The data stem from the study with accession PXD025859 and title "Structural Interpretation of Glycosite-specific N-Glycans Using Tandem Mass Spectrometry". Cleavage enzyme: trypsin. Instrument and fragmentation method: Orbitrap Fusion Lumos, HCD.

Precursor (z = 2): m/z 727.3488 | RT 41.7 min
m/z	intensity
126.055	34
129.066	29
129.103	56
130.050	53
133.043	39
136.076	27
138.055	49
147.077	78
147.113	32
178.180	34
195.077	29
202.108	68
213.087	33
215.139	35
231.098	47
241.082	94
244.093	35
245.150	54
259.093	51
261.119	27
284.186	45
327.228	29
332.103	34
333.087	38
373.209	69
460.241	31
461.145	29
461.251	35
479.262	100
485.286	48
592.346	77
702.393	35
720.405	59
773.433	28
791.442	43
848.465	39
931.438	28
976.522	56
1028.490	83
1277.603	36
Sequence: EIVHIQAGQC(cam)GNQ
Est. probability: 50%
Lower-ranked matches: EIVHLQAGQC(cam)GNQ, probability 50%
The I/L forms fit the peaks equally well.
Neutral mass: 1452.683 Da
Assignments under the best match: b4 at 479.262, y1 at 147.077, b5 at 592.346, b6 at 720.405, b9 at 976.522, y1-NH3 at 130.050, b7 at 791.442, b8 at 848.465, imm C(cam) at 133.043, a2 at 215.139, b4-H2O at 461.251, y2-NH3 at 244.093, b6-H2O at 702.393, internal C(cam)GN at 332.103, y1-H2O at 129.066, y4-NH3 at 461.145, b7-H2O at 773.433, y2 at 261.119